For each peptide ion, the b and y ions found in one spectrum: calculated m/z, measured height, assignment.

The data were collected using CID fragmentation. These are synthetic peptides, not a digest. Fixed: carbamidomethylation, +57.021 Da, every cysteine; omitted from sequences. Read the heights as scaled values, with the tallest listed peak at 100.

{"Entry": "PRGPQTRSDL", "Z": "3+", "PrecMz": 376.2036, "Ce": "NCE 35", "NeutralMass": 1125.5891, "mz": [127.584, 132.102, 156.095, 204.621, 245.635, 247.129, 254.161, 268.651, 296.158, 311.183, 319.174, 334.161, 360.188, 397.225, 408.714, 437.225, 440.741, 490.262, 498.254, 515.275, 536.294, 591.310, 637.342, 719.368, 816.421, 873.442, 880.475], "y": [0.9, 5.5, 0.7, 0.5, 0.3, 1.4, 8.0, 25.5, 0.7, 4.7, 0.4, 1.6, 0.1, 8.8, 4.6, 4.7, 5.3, 13.2, 100.0, 9.7, 2.0, 26.0, 0.1, 1.7, 0.1, 0.1, 0.1], "annotation": ["b2 2+", "y1", "b3 2+", "b4 2+", "y4 2+", "y2", "b2", "b5 2+", "y5 2+", "b3", "b6 2+", "y3", "y6 2+", "b7 2+", "y7 2+", "y8 2+", "b8 2+", "y4", "b9 2+", "y9 2+", "b5", "y5", "b6", "y6", "y7", "y8", "b8"]}

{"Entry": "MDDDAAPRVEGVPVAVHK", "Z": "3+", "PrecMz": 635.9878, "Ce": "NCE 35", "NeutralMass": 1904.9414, "mz": [192.124, 247.075, 277.176, 284.172, 325.703, 362.102, 375.237, 383.240, 403.748, 436.682, 454.277, 468.269, 477.129, 486.216, 548.166, 550.737, 553.346, 579.248, 595.854, 619.203, 644.380, 650.398, 677.309, 679.899, 715.417, 716.256, 726.843, 749.467, 762.362, 772.931, 806.488, 811.896, 830.444, 872.357, 880.425, 887.958, 935.531, 971.425, 1034.599, 1100.468, 1157.489, 1256.558, 1429.827, 1622.784], "y": [0.3, 6.6, 1.2, 4.9, 10.0, 6.4, 2.6, 5.5, 2.0, 5.6, 5.7, 7.5, 9.5, 5.8, 12.0, 14.9, 9.5, 17.3, 8.5, 50.7, 48.7, 37.2, 4.8, 52.7, 44.9, 9.5, 7.7, 4.9, 5.1, 30.1, 8.7, 8.4, 100.0, 3.4, 15.8, 75.2, 2.8, 1.7, 0.8, 1.9, 2.3, 8.0, 0.3, 0.1], "annotation": ["y3 2+", "b2", "y5 2+", "y2", "y6 2+", "b3", "y7 2+", "y3", "y8 2+", "b8 2+", "y4", "y9 2+", "b4", "b9 2+", "b5", "b10 2+", "y5", "b11 2+", "y11 2+", "b6", "y12 2+", "y6", "b13 2+", "y13 2+", "y14 2+", "b7", "b14 2+", "y7", "b15 2+", "y15 2+", "y8", "b16 2+", "y16 2+", "b8", "b17 2+", "y17 2+", "y9", "b9", "y10", "b10", "b11", "b12", "y14", "b16"]}

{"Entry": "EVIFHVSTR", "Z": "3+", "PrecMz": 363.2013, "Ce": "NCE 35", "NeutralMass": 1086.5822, "mz": [138.587, 175.119, 229.118, 231.637, 276.167, 313.668, 342.202, 363.199, 363.203, 406.719, 430.243, 457.243, 462.267, 489.271, 599.326, 626.330, 725.398, 746.394, 812.430, 859.478], "y": [1.4, 2.7, 8.0, 0.3, 0.7, 1.0, 3.2, 0.4, 0.4, 0.4, 100.0, 0.7, 1.8, 0.3, 0.1, 0.1, 0.1, 0.2, 0.1, 0.1], "annotation": ["y2 2+", "y1", "b2", "y4 2+", "y2", "b5 2+", "b3", "y3", "b6 2+", "b7 2+", "y7 2+", "b8 2+", "y4", "b4", "y5", "b5", "b6", "y6", "b7", "y7"]}

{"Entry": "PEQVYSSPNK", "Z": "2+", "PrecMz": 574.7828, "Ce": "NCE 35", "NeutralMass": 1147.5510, "mz": [227.103, 261.156, 348.172, 355.161, 358.208, 397.706, 445.241, 454.230, 461.735, 526.256, 532.273, 617.293, 695.336, 704.325, 791.357, 794.404, 888.410, 922.463, 1002.453, 1051.505], "y": [34.5, 3.3, 0.9, 56.6, 19.1, 0.1, 33.3, 33.6, 3.1, 1.1, 45.8, 16.6, 100.0, 13.1, 5.4, 60.5, 1.0, 92.2, 3.4, 17.1], "annotation": ["b2", "y2", "y6 2+", "b3", "y3", "y7 2+", "y4", "b4", "y8 2+", "y9 2+", "y5", "b5", "y6", "b6", "b7", "y7", "b8", "y8", "b9", "y9"]}